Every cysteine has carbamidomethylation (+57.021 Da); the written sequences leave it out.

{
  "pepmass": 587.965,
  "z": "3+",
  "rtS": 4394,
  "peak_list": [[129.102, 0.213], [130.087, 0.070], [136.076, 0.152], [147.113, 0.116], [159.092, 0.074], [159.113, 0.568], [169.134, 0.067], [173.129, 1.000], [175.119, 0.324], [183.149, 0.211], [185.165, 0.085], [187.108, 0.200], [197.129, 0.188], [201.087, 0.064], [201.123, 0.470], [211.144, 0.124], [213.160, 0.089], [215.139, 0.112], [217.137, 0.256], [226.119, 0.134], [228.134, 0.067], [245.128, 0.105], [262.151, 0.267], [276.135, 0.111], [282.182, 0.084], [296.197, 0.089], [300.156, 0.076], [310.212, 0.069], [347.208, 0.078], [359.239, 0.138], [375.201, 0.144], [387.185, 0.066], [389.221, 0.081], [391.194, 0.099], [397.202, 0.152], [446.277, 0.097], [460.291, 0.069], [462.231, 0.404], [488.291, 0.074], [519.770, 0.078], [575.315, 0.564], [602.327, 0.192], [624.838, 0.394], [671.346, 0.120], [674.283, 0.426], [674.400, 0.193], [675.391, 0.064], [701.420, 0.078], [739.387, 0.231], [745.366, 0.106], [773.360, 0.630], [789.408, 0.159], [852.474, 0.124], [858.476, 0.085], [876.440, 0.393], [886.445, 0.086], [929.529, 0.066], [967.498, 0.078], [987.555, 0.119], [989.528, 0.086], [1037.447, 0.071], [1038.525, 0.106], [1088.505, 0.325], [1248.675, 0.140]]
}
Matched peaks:
ion	m/z
b(6)	773.36
y(5)	575.32
y(4)	462.23
y(8)	876.44
b(9)	1088.51
y(1)	175.12
y(2)	262.15
y(7)	789.41
a(6)	745.37
y(3)	391.19
b(7)	886.45
y(9)	989.53
b(6)^2	387.19
Peptide call: CRDLEVLSDVIAESR
Estimated probability: 0.99
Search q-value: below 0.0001
From protein: Peptidyl-dipeptidase A (MXAN_3581, Q1D6F2)
Taxon: Myxococcus xanthus
Precursor neutral mass: 1760.873 Da
Likely also present: TVITVPLADIHGADALR/3 at m/z 588.00, with b(2) 201.12, y(3) 359.24, y(6) 602.33, y(7) 739.39, y(8) 852.47, y(9) 967.50, y(12) 1248.68

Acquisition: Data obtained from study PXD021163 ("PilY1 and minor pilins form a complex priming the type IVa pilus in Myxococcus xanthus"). Species of origin: Myxococcus xanthus DK 1622. Sample conditions: strain: DK1622 derivative. The sample was digested using trypsin. Instrument of acquisition: Q Exactive.